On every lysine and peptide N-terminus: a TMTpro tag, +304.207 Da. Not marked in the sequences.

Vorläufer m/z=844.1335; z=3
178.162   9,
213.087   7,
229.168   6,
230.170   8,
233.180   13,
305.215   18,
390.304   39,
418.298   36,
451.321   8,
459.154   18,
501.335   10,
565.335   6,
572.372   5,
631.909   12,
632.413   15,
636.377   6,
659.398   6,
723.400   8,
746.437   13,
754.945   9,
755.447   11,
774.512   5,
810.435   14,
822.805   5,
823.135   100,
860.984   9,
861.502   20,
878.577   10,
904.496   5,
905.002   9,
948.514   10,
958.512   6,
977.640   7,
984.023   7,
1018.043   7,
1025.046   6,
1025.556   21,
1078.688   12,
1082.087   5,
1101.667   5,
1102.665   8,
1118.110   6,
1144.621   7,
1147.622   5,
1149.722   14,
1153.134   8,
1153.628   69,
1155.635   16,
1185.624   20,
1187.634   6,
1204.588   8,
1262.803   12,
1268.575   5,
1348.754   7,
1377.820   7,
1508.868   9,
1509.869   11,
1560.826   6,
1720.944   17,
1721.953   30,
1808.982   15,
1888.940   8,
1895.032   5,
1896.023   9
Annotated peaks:
y1+ +K: 451.321
y5+: 878.577
y6+ +V: 977.640
y7+ +T: 1078.688
y8+ +A: 1149.722
y9+ +L: 1262.803
y9++: 631.909
y10+ +D: 1377.820
y11+ +M: 1508.868
y11++: 754.945
y13+ +PD: 1720.944
y13++: 860.984
y14++ +S: 904.496
y15+ +S: 1895.032
b1+ +I: 418.298
b2+ +M[Oxidation]: 565.335
b3+ +A: 636.377
b4+ +S: 723.400
b5+ +S: 810.435
b9+: 1268.575
y4-NH3+: 774.512
y11-NH3++: 746.437
b2-CH4SO+: 501.335
b3-CH4SO+: 572.372
b7-CH4SO+: 958.512
b9-CH4SO+: 1204.588
a1+: 390.304
parent-CH4SO+++: 822.805
int. PDMD: 459.154
intact tag: 305.215
y9++ isotope: 632.413
y11++ isotope: 755.447
y14++ isotope: 905.002
y11+ isotope: 1509.869
y13+ isotope: 1721.953
y15+ isotope: 1896.023
Possible identities:
1. IM[Oxidation]ASSPDMDLATVSALRK [firm, 99%]
PTMs: oxidation on M2
Elemental formula: C96[13C]14H190N24[15N]4O34S2
Calculated mass: 2529.3792 Da
Mass error: -0.2 ppm
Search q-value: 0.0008
Precursor neutral mass: 2529.379 Da
Stretches of unproven order: P6-D7, S14-R17

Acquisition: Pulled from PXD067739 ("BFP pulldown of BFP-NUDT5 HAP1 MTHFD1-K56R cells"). Organism of origin: Homo sapiens. BFP immunoprecipitation, FASP digestion, TMT labelling, pooling, high-pH fractionation into six fractions; nanoLC C18 30 min gradient on Orbitrap Fusion Lumos, DDA with HCD MS2 and a targeted inclusion list. Sample conditions: strain: HAP1; material: cells; genotype: MTHFD1 K56R; extract: BFP pulldown. Protease: trypsin. Instrument = Orbitrap Fusion Lumos; fragmentation = HCD.